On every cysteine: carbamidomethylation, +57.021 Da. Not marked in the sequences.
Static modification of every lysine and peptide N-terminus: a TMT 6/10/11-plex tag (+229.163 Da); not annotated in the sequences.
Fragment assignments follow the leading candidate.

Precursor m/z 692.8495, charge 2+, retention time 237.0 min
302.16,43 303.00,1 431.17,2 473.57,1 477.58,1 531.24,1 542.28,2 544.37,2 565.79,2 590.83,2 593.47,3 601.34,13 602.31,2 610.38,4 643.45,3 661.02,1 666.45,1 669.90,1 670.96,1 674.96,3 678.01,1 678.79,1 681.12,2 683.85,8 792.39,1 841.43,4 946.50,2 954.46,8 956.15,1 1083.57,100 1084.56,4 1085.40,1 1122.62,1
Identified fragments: [(302.16, "y2"), (431.17, "y3"), (593.47, "b3"), (683.85, "p-18^2"), (841.43, "b5"), (954.46, "b6"), (1083.57, "b7"), (1084.56, "b7 isotope")]
Match: YAETFLEPW [0.95]
Molecular formula: C65[13C]4H94N11[15N]O18 | Calculated monoisotopic mass: 1383.6914 Da | Mass error: -5.0 ppm | Explained intensity: 77% | Cleavages seen: 4 of 8 | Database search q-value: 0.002 | Observed mass: 1383.684 Da | Termini: one end was not made by the enzyme | Stretches of unproven order: Y1-E3, T4-F5, P8-W9

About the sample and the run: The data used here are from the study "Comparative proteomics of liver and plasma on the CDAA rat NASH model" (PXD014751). Organism of origin: Rattus norvegicus. Experimental condition: strain: Han Wistar (RjHan:WI); time: 12 weeks on diet; diet: CDAA and CSAA animals mixed in one TMT plex. The peptides result from digestion with trypsin. Tandem mass spectra were obtained on Orbitrap Fusion Lumos by means of CID fragmentation. MS2 resolution: low (0.5 m/z tolerance).